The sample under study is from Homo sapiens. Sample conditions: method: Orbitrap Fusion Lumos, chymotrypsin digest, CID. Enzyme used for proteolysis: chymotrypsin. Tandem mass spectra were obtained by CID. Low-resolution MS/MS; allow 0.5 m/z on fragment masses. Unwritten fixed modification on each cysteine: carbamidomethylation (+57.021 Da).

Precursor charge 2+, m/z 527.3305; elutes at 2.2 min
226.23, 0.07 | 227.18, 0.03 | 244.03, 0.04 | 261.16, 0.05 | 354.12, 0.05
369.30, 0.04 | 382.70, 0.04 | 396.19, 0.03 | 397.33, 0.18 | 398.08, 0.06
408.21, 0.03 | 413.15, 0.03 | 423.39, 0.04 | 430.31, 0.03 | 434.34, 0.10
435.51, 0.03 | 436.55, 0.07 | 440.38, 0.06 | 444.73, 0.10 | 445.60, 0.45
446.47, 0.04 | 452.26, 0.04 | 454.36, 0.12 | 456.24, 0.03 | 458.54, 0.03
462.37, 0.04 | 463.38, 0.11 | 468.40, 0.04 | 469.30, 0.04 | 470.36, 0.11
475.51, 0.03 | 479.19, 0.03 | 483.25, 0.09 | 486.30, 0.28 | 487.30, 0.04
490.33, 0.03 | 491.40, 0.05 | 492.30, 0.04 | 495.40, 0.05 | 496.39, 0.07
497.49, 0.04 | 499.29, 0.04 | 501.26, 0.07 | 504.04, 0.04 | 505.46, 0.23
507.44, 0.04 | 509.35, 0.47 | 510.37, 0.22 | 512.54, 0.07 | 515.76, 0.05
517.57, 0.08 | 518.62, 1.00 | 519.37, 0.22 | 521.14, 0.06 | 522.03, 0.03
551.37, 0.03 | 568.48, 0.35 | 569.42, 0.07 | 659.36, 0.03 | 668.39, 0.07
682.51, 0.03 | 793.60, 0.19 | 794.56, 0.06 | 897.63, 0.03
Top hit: RVIAKPKNQ, probability 0.99
Calculated monoisotopic mass: 1052.6455 Da; Precursor mass error: +0.9 ppm; Intensity explained: 42%; Bonds covered: 6 of 8; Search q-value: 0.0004; From protein: Nectin-2 (NECTIN2, Q92692); Taxon: Homo sapiens; Observed mass: 1052.646 Da; Order not shown by the fragments: V2-I3, P6-K7
Fragment matches:
  261.16 y2
  369.30 b3
  397.33 b7^2
  423.39 b4-NH3
  440.38 b4
  454.36 b8^2
  469.30 y4-NH3
  486.30 y4
  487.30 y4+i
  518.62 parent-H2O^2
  551.37 b5-NH3
  568.48 b5
  569.42 b5+i
  668.39 y6-NH3
  793.60 b7
  794.56 b7+i
  897.63 y8